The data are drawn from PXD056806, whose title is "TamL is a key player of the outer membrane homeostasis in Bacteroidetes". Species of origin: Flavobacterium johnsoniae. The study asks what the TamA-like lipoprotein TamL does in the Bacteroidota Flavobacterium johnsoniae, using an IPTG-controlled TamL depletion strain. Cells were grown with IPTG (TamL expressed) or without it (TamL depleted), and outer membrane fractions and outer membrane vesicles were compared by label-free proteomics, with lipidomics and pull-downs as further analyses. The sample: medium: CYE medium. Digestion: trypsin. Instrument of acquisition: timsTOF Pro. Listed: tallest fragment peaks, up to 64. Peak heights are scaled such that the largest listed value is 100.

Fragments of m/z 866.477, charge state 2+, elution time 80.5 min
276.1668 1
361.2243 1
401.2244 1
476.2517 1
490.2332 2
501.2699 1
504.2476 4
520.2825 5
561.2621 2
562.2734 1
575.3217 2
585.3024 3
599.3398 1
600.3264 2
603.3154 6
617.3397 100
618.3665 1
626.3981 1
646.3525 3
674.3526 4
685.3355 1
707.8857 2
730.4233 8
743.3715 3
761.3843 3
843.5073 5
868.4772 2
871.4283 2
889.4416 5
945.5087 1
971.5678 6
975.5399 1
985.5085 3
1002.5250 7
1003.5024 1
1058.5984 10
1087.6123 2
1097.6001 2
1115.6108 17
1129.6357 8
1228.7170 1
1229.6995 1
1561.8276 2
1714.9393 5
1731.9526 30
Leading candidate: IGFGEVASQLLPPFTR
Confidence: 0.99
Mods: none
Elemental formula: C81H126N20O22
Share of listed intensity explained: 90%
Backbone bonds with an ion: 11 of 15
Protein: fumarylacetoacetase (SAMN05444388_104173, A0A1M6V0W7)
Position in protein: 411-426
Organism: Flavobacterium johnsoniae
Fragment ions: 276.1668 [y2], 520.2825 [y4], 617.3397 [y5], 730.4233 [y6], 843.5073 [y7], 971.5678 [y8], 1058.5984 [y9], 1129.6357 [y10], 1228.7170 [y11], 707.8857 [y13²⁺], 1561.8276 [y14], 504.2476 [b5], 603.3154 [b6], 674.3526 [b7], 761.3843 [b8], 889.4416 [b9], 1002.5250 [b10], 1115.6108 [b11], 585.3024 [b6-H2O], 743.3715 [b8-H2O], 871.4283 [b9-H2O], 985.5085 [b10-NH3], 1097.6001 [b11-H2O], 476.2517 [a5], 575.3217 [a6], 646.3525 [a7], 1087.6123 [a11], 1731.9526 [precursor]